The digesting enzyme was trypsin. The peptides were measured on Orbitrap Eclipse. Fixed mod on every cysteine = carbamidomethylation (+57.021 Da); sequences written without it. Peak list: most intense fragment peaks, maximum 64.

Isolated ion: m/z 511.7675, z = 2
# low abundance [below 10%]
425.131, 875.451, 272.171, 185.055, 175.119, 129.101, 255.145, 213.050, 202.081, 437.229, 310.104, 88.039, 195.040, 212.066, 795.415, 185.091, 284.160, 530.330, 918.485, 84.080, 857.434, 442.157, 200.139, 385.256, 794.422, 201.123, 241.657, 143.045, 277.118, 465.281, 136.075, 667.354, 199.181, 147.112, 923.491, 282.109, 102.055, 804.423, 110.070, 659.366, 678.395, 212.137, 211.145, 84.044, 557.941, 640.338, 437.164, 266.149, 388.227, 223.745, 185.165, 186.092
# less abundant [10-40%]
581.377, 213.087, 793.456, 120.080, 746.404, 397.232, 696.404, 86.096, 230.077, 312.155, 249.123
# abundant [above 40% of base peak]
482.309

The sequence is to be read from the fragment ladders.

Precursor record: m/z 511.7675 | charge 2+ | neutral mass 1021.520 Da.

From the C-terminus, the y series, with water plus one proton (19.018) as its origin:
y1 175.119: +156.101 = R
y2 272.171: +97.052 = P
y3 385.256: +113.085 = L/I
y4 482.309: +97.053 = P
y5 581.377: +99.068 = V
y6 696.404: +115.027 = D
y7 793.456: +97.052 = P
Intact peptide (MH+) less the final y ion: 229.07 = a mass that would fit D + N

For the b series, read from the N-terminus and start from a proton (1.007):
b2 230.077: +229.070 = a mass that would fit D + N
b4 442.157: +212.080 = a mass that would fit D + P

Combined: {229.070}PDVPLPR. These steps give only the mass of each gap. Read L as L or I.

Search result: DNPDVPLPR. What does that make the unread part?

229.070: DN, 229.070 by calculation
Calculated mass 1021.519 Da; observed 1021.520 Da.

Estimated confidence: confident, 99%
Explained peaks: y4 482.309; y5 581.377; internal PD 213.087; y7 793.456; y7(2+) 397.232; y6 696.404; immonium L/I 86.096; b2 230.077; internal PDV 312.155; b4-17 425.131; y2 272.171; y1 175.119; y2-17 255.145; b2-17 213.050; a2 202.081; b3-17 310.104; a1 88.039; b2-18 212.066; internal PD-28 185.091; b4 442.157; y3 385.256; y4(2+) 241.657; y4-17 465.281; y6-18 678.395; internal PL 211.145; y7-18(2+) 388.227